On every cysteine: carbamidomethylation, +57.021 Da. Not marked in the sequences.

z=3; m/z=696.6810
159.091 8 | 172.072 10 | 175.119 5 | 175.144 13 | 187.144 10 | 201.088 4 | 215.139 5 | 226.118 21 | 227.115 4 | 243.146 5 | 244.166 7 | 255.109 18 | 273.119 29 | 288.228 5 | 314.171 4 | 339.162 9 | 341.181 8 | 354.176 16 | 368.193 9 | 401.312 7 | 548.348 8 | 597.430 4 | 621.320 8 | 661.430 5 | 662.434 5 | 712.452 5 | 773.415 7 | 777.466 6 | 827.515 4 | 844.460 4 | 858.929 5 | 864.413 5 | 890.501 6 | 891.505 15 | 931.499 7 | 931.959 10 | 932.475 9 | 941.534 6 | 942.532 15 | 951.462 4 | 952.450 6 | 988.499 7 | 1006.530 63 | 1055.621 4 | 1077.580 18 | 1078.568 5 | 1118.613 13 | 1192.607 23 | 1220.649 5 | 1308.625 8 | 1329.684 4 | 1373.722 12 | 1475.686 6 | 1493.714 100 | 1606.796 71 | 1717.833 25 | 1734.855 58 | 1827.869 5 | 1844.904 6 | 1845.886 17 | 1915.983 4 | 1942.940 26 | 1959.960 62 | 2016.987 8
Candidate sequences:
1. AGPQQIWDDSTVNTFRPR | near certain, 99%
Modifications: none
Molecular formula: C91H138N28O29
Matched intensity: 54%
Cleavages seen: 9 of 17
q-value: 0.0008
Neutral mass: 2087.021 Da
Stretches of unproven order: W7-D8, S10-P17
Fragment assignments:
imm. W	159.091
y1+	175.119
b3+	226.118
b4+	354.176
y14-H2O++	858.929
y15++	931.959
y9+	1077.580
y10+	1192.607
y12+	1493.714
y13+	1606.796
y14-NH3+	1717.833
y14+	1734.855
y15-H2O+	1844.904
y15-NH3+	1845.886
y16-NH3+	1942.940
y16+	1959.960
y17+	2016.987

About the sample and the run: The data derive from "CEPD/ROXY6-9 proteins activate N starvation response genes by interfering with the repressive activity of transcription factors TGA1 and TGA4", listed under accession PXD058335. The sample was obtained from Arabidopsis thaliana. Sample details: strain: Col-0; material: root; treatment: biotin 150 µM, 1 h; extract: streptavidin pull-down of biotinylated proteins. Proteins were cut into peptides with trypsin. The instrument in this experiment was Q Exactive HF. Peaks come from MaxQuant's processed lists, in which most multiply charged fragments are given as 1+.